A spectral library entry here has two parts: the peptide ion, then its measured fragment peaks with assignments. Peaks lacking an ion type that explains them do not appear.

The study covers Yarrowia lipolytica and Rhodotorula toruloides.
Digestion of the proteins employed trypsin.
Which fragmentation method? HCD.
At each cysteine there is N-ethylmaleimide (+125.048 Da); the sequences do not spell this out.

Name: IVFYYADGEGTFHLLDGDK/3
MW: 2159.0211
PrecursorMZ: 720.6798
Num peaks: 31
120.080 26 imm F
136.075 21 imm Y
147.112 10 y1+
185.164 76 a2+
213.159 41 b2+
283.142 37 FY-CO internal
311.138 21 FY internal
319.159 15 y3+
360.229 14 b3+
434.187 11 y4+
474.203 10 FYY internal
547.274 9 y5+
644.814 17 y12++
660.359 8 y6+
702.325 17 y13++
737.843 50 y14++
797.408 12 y7+
810.366 12 y15-H2O++
819.374 92 y15++
891.906 7 y16-H2O++
900.907 61 y16++
944.480 8 y8+
965.444 8 y17-H2O++
974.440 100 y17++
1023.970 12 y18++
1102.553 25 y10+
1231.589 7 y11+
1288.605 24 y12+
1403.642 7 y13+
1474.676 18 y14+
1637.729 8 y15+
Estimated probability: 0.99

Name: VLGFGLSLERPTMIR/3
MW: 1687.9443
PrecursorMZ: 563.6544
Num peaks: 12
120.080 1 imm F
175.118 2 y1+
185.164 16 a2+
213.159 6 b2+
270.181 2 b3+
551.804 4 y9++
608.347 2 y10++
617.342 1 y5+
636.857 15 y11++
710.390 7 y12++
738.901 100 y13++
795.443 19 y14++
Estimated probability: 0.99

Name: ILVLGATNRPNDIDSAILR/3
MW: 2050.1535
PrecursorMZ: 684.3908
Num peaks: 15
175.119 4 y1+
185.164 4 LV-CO internal
199.179 20 a2+
213.157 4 LV internal
227.174 30 b2+
326.243 14 b3+
559.361 5 y5+
692.372 4 y12++
742.893 10 y13++
778.413 16 y14++
787.465 4 y7+
806.922 100 y15++
863.465 82 y16++
912.999 72 y17++
969.535 8 y18++
Estimated probability: 0.99

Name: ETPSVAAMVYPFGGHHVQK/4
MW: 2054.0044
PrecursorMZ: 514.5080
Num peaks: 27
136.075 29 imm Y
185.092 9 PS internal
203.102 3 a2+
213.087 3 b2-H2O+
275.171 4 y2+
336.179 10 y9+++
355.198 5 PSVA internal
390.533 7 y10+++
426.235 5 PSVAA internal
455.238 10 y8++
496.240 9 b5-H2O+
503.765 100 y9++
511.298 4 y4+
557.276 8 PSVAAM internal
567.278 9 b6-H2O+
608.979 6 y17+++
634.830 15 y11++
638.316 17 b7-H2O+
700.350 9 y12++
735.868 6 y13++
762.399 14 y7+
769.353 6 b8-H2O+
771.387 4 y14++
787.364 7 b8+
909.466 10 y8+
1006.518 22 y9+
1169.579 4 y10+
Estimated probability: 0.99